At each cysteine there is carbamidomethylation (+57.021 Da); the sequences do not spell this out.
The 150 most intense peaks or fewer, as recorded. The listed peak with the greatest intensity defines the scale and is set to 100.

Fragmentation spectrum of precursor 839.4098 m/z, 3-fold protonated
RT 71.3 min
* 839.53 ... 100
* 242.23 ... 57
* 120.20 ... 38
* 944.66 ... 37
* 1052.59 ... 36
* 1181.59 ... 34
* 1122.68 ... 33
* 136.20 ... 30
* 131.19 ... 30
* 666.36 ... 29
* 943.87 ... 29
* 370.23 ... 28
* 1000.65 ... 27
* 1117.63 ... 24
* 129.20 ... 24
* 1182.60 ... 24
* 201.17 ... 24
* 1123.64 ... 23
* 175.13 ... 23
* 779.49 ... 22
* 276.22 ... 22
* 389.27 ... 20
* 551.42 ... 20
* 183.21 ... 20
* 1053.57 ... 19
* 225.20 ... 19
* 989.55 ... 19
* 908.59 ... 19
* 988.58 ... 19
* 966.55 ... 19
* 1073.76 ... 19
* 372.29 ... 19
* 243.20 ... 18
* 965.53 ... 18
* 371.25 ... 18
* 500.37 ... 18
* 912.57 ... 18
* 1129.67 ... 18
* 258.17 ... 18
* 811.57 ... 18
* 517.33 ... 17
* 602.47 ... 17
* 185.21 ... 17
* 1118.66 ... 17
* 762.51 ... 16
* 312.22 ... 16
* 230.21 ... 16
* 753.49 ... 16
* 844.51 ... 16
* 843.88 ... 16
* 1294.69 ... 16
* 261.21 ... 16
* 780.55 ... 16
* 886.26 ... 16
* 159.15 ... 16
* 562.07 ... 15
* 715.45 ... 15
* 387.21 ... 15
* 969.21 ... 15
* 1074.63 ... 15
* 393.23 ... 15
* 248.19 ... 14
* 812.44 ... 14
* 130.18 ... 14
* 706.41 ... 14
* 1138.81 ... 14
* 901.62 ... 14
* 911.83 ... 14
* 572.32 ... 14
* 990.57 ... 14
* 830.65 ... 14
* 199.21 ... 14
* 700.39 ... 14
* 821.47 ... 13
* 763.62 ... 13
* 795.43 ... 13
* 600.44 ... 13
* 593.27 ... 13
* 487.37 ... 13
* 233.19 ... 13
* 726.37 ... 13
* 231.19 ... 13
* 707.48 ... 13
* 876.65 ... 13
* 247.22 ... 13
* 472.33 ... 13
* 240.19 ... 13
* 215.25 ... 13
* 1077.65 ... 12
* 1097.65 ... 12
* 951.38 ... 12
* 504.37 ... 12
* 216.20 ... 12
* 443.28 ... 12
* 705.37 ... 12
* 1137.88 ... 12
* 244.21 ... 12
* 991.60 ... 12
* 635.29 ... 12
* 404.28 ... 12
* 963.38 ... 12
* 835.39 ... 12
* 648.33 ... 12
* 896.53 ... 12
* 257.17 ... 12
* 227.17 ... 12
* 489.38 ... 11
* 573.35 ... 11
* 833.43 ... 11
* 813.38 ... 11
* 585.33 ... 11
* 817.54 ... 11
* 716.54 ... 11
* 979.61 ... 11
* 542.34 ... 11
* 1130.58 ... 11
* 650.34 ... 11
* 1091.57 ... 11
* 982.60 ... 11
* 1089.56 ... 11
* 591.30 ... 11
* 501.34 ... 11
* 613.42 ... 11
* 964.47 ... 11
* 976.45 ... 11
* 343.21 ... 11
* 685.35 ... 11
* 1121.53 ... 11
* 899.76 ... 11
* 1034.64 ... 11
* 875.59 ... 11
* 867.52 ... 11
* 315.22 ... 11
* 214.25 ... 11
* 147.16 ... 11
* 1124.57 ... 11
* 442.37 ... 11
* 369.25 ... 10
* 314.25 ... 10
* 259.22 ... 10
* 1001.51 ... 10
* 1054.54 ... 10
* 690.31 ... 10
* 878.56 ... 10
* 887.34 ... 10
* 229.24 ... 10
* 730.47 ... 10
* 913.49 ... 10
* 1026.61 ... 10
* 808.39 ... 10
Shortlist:
1) LQQFIAEYNDIESWLDM[Oxidation]TKR, 99%
Modifications: oxidation on M17
Molecular formula: C112H170N28O36S
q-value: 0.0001
Observed mass: 2515.208 Da
Order not shown by the fragments: L1-Q2, Y8-N9, T18-K19
Explained peaks: 175.13: y1, 404.28: y3, 551.42: y4, 276.22: y4²⁺, 666.36: y5, 779.49: y6, 965.53: y7, 1052.59: y8, 1181.59: y9, 1294.69: y10, 705.37: y11²⁺, 843.88: y13²⁺, 908.59: y14²⁺, 943.87: y15²⁺, 1000.65: y16²⁺, 242.23: b2, 370.23: b3, 517.33: b4, 225.20: b2-NH3, 613.42: b5-NH3, 1089.56: b9-H2O, 214.25: a2, 120.20: immonium F, 136.20: immonium Y, 159.15: immonium W, 1053.57: y8+i, 1182.60: y9+i

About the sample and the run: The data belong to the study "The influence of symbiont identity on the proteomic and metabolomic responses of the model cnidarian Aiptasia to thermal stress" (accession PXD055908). This one is from Exaiptasia diaphana. Conditions of this sample: material: host tissue fraction (symbionts removed). Proteins were subjected to digestion with trypsin. Which instrument and fragmentation? Orbitrap Fusion Lumos and HCD. Expect fragment mass errors of up to 0.5 m/z.